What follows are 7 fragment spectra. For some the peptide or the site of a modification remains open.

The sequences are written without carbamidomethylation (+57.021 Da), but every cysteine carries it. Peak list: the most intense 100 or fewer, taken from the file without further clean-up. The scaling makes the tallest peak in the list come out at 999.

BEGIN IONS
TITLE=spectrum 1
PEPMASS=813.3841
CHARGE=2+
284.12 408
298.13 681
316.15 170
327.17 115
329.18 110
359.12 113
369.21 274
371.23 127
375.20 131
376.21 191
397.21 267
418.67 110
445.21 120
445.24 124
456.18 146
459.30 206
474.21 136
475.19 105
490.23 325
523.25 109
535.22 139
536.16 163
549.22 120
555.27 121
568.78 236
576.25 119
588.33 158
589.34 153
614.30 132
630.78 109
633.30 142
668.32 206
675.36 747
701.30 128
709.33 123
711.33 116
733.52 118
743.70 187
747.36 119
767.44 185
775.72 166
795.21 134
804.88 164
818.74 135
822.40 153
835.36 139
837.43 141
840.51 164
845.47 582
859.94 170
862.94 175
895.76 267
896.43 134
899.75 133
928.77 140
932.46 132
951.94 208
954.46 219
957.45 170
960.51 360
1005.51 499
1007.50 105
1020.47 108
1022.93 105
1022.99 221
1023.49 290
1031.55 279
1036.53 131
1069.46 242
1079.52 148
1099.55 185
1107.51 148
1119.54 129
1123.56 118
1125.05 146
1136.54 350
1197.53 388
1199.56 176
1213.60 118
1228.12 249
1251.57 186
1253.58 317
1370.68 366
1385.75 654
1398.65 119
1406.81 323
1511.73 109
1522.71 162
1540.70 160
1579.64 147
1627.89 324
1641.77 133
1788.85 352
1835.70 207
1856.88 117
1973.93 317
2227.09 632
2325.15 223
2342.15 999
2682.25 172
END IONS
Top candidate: NLFDMCGISEAQLK
Confidence in the match: 99%
PTMs: only the fixed ones | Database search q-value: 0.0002
Fragment annotation: 371.23 y3-NH3+; 375.20 b3+; 459.30 y4+; 490.23 b4+; 568.78 y10++; 588.33 y5+; 675.36 y6+; 747.36 y13-H2O++; 804.88 precursor-NH3++; 845.47 y8+; 1005.51 y9+; 1119.54 y10-NH3+; 1136.54 y10+; 1251.57 y11+; 1398.65 y12+; 1511.73 y13+

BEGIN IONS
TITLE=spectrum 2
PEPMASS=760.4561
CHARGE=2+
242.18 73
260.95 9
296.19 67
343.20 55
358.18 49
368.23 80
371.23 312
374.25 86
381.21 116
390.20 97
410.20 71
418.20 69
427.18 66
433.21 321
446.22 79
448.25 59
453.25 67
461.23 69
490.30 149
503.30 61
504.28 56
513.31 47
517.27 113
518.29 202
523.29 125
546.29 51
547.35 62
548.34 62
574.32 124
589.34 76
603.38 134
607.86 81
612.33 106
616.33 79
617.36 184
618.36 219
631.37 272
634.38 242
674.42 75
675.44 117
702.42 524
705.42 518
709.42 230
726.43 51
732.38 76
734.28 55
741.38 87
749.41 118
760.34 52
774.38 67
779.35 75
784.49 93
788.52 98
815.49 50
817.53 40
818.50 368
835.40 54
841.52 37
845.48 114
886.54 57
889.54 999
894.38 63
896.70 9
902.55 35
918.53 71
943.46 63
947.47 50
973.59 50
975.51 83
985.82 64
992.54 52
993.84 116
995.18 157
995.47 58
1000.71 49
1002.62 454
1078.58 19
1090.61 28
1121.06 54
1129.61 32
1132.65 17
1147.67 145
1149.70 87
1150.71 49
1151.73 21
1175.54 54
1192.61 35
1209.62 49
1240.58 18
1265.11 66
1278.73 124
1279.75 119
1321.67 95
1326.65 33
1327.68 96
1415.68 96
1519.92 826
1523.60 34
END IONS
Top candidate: LKEFLALASSSLLK
Confidence in the match: 99%
PTMs: none | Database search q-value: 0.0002
Fragment annotation: 242.18 b2+; 343.20 int. ALAS; 371.23 b3+; 390.20 int. EFL; 490.30 a4+; 518.29 b4+; 547.35 y5+; 574.32 b11++; 603.38 a5+; 631.37 b5+; 634.38 y6+; 674.42 a6+; 702.42 b6+; 705.42 y7+; 815.49 b7+; 818.50 y8+; 886.54 b8+; 889.54 y9+; 973.59 b9+; 1002.62 y10+; 1129.61 b11-H2O+; 1132.65 y11-NH3+; 1149.70 y11+; 1278.73 y12+

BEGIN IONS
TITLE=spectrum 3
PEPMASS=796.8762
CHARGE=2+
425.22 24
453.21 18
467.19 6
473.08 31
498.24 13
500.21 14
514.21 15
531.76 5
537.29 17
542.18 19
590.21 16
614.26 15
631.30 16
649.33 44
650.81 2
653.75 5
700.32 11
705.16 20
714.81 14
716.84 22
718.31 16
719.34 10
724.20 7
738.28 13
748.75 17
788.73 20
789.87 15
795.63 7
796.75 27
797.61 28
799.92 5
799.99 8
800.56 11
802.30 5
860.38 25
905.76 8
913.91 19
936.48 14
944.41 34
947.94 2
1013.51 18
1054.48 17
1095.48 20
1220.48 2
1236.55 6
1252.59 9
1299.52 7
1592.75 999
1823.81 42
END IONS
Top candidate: TRVCNSPEPQYGGK
Confidence in the match: 60%
Fragment annotation: 614.26 b5-NH3+; 631.30 b5+; 649.33 y6+; 700.32 b6-H2O+; 714.81 b13-H2O++; 1236.55 y11+; 1592.75 precursor+

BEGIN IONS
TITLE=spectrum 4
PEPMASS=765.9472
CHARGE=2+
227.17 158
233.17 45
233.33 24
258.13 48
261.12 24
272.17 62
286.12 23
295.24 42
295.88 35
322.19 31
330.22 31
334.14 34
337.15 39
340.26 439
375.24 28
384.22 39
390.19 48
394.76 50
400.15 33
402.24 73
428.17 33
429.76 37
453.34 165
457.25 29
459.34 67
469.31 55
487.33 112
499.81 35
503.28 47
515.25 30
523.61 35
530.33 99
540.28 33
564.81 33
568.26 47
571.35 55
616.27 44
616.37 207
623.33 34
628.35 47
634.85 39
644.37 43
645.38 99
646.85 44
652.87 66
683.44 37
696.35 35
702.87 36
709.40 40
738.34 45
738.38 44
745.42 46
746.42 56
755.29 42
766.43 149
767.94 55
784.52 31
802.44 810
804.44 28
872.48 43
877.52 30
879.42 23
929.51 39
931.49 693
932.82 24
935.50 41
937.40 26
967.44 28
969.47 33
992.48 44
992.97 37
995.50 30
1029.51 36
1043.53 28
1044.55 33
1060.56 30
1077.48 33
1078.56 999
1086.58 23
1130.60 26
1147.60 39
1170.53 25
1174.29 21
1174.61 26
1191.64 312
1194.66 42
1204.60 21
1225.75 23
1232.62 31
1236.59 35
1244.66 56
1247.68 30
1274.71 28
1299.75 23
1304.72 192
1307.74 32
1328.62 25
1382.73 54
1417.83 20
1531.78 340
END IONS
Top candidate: ILLIFEGTNEILR
Confidence in the match: 99%
PTMs: none | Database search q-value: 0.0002
Fragment annotation: 227.17 b2+; 334.14 int. FEG; 340.26 b3+; 453.34 b4+; 530.33 y4+; 644.37 y5+; 652.87 y11++; 709.40 y12++; 745.42 y6+; 802.44 y7+; 931.49 y8+; 1060.56 y9-H2O+; 1078.56 y9+; 1130.60 b10+; 1174.61 y10-NH3+; 1191.64 y10+; 1304.72 y11+; 1417.83 y12+

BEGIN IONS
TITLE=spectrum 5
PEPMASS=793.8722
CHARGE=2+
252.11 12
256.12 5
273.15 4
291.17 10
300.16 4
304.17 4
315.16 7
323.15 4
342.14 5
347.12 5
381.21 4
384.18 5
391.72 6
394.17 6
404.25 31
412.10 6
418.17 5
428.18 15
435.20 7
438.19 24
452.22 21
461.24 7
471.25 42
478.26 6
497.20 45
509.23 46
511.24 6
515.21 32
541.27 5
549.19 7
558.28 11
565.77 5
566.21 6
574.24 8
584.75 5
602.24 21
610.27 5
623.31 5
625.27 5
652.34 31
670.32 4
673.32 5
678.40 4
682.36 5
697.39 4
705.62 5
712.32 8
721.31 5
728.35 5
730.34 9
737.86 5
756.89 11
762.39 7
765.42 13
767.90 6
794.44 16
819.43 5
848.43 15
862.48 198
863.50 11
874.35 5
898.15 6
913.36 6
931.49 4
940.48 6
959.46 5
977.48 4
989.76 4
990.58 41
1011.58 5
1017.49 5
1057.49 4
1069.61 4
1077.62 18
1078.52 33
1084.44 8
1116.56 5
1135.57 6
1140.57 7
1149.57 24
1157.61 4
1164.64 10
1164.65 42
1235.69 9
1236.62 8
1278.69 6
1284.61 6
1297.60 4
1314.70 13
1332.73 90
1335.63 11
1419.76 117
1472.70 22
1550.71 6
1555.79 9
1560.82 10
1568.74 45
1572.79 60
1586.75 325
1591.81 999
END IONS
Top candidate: GGHWATEGCQVLGSK
Confidence in the match: 90%
PTMs: only the fixed ones | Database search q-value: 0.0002
Fragment annotation: 252.11 b3+; 291.17 y3+; 404.25 y4+; 438.19 b4+; 509.23 b5+; 610.27 b6+; 712.32 b14-NH3++; 721.31 b7-H2O+; 728.35 y13-NH3++; 848.43 y8+; 959.46 y9-H2O+; 977.48 y9+; 1078.52 y10+; 1084.44 b10+; 1149.57 y11+; 1335.63 y12+; 1472.70 y13+; 1586.75 precursor+

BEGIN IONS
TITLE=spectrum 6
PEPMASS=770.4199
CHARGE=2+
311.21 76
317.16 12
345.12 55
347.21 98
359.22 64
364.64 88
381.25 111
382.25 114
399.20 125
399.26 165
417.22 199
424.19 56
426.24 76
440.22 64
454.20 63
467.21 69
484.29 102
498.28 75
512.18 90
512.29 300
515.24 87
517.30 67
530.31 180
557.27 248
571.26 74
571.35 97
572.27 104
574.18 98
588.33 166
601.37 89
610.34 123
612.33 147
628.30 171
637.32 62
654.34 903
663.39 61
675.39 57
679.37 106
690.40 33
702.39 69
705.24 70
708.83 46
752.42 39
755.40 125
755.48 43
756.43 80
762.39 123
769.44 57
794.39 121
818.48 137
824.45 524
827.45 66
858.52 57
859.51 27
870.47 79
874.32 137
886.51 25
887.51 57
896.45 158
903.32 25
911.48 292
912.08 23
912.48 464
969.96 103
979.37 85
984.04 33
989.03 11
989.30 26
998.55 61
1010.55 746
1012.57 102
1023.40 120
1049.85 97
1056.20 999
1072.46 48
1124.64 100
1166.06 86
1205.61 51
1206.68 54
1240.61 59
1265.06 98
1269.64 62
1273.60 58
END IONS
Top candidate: AIMTLVSGIPMGPPR
Confidence in the match: 90%
PTMs: none | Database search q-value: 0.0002
Fragment annotation: 399.20 b4-H2O+; 417.22 b4+; 426.24 y4+; 512.29 b5-H2O+; 530.31 b5+; 637.32 y6-NH3+; 654.34 y6+; 755.40 b8-H2O+; 824.45 y8+; 858.52 a9+; 886.51 b9+; 911.48 y9+; 1010.55 y10+; 1206.68 y12-H2O+

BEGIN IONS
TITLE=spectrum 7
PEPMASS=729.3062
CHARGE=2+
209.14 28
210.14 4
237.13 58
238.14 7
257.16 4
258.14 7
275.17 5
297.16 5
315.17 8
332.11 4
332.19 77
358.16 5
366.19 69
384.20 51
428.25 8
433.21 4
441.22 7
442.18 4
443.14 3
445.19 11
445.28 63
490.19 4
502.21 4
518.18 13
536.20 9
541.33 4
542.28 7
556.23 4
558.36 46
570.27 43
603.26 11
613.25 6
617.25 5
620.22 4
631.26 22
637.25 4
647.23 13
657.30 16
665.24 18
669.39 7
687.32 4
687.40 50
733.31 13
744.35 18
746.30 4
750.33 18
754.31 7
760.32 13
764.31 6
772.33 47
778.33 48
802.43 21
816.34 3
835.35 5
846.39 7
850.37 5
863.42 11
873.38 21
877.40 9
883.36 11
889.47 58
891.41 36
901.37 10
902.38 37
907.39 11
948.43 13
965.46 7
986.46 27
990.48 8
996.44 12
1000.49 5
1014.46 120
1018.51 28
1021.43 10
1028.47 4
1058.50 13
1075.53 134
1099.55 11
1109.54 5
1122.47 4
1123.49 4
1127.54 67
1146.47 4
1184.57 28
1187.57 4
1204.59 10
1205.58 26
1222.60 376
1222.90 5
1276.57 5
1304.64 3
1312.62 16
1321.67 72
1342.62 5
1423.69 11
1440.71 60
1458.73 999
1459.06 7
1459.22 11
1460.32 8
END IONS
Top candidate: GFMTNGADIDECK
Confidence in the match: 60%
Fragment annotation: 445.19 y8-H2O++; 502.21 y9-H2O++; 850.37 y7+; 907.39 b9+; 1021.43 y9+; 1122.47 y10+

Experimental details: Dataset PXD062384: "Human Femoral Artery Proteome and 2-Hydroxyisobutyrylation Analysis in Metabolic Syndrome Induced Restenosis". The origin of the sample is Homo sapiens. The peptides result from digestion with trypsin. Measured on timsTOF Pro. These are deconvoluted peaks, so an ion of higher charge, the precursor included, can appear at its 1+ m/z.